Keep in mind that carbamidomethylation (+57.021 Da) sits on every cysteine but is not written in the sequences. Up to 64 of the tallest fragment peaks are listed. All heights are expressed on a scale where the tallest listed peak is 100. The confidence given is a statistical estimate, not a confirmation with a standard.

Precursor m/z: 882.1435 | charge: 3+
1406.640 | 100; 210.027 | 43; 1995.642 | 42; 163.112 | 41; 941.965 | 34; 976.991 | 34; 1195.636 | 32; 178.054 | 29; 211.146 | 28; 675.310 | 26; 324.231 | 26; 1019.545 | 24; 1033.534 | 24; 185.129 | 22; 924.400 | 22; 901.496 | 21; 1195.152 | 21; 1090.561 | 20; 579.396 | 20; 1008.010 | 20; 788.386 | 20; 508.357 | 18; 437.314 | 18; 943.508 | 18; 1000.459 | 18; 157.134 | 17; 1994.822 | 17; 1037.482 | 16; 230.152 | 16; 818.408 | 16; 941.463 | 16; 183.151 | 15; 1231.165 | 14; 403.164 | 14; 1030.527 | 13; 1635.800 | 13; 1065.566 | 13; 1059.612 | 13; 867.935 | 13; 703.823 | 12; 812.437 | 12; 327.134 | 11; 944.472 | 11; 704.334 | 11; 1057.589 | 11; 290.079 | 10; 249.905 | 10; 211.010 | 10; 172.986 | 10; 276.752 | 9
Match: unidentified
Observed mass: 2643.409 Da

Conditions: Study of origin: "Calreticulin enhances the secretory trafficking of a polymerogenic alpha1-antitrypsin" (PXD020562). The material is from Homo sapiens. Sample conditions: strain: Huh7.5; material: hepatoma cells; treatment: transfected with eYFP-ATZ; extract: GFP-Trap pull-down of eYFP-ATZ. The sample was digested using trypsin. Fragmentation by HCD.